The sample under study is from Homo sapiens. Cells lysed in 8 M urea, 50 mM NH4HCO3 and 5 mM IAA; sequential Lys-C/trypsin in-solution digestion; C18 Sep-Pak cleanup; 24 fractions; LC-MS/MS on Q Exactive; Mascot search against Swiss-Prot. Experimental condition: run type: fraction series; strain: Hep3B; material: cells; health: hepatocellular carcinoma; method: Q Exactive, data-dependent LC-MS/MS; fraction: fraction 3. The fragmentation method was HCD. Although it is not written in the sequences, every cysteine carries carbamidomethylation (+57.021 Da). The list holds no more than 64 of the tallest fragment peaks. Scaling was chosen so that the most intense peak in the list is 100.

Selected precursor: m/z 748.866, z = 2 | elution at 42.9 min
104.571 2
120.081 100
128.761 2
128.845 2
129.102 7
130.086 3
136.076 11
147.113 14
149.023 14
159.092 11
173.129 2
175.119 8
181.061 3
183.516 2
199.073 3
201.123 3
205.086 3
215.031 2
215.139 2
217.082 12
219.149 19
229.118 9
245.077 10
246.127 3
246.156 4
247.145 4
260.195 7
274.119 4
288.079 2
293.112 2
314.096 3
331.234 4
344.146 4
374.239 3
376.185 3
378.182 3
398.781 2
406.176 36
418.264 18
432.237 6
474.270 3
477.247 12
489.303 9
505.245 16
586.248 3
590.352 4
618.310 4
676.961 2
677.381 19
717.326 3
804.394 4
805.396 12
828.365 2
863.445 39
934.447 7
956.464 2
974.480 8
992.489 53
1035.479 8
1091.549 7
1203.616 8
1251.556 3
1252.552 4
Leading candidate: [Gln->pyro-Glu]-QFFVEDASTASALK 99%
Modifications: cyclisation to pyroglutamate on the N-terminus
Formula: C68H101N15O23
Theoretical neutral mass: 1495.7195 Da
Explained intensity: 73%
Bond coverage: 10 of 13
From protein: Nuclear RNA export factor 1 (NXF1, Q9UBU9)
Ion assignments: 147.113: y1; 260.195: y2; 331.234: y3; 418.264: y4; 489.303: y5; 590.352: y6; 677.381: y7; 863.445: y9; 992.489: y10; 1091.549: y11; 406.176: b3; 505.245: b4; 129.102: y1-H2O; 130.086: y1-NH3; 974.480: y10-H2O; 378.182: a3; 477.247: a4; 201.123: int VE-CO; 217.082: int ED-CO; 219.149: int FV-CO; 229.118: int VE; 245.077: int ED; 247.145: int FV; 344.146: int VED; 376.185: int FVE; 120.081: immonium F